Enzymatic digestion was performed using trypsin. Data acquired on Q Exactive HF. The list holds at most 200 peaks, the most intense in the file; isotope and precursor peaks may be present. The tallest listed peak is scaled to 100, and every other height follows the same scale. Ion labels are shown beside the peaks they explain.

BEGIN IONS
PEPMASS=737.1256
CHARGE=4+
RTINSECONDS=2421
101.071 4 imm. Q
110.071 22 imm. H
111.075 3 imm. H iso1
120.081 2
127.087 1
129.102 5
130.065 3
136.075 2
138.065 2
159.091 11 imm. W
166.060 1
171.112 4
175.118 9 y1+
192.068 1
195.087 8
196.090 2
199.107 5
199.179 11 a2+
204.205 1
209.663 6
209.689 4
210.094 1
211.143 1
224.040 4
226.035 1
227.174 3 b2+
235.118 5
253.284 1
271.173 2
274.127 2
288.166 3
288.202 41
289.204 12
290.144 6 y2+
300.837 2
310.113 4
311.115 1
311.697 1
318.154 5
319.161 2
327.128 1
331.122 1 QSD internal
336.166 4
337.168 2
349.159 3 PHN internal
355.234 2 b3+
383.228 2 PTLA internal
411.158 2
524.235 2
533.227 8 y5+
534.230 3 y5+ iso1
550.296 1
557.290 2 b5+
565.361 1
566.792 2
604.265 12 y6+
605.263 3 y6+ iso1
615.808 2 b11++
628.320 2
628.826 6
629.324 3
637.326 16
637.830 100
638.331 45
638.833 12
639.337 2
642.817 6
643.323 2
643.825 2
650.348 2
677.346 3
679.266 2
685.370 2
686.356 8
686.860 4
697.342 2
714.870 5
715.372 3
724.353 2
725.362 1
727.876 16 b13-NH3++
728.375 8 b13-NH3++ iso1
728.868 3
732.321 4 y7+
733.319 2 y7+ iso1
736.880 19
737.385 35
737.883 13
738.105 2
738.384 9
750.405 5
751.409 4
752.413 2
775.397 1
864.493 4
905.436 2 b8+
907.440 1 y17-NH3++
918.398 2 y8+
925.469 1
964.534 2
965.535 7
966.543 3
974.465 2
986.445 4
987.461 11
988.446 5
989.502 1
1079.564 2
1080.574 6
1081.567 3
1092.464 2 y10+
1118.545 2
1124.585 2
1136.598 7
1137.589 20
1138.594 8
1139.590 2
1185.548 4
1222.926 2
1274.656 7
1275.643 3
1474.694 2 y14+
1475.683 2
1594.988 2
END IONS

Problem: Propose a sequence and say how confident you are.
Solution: LIQSDPHNPIDLKPTLASSWQAGADDR
Confidence in the match: 0.99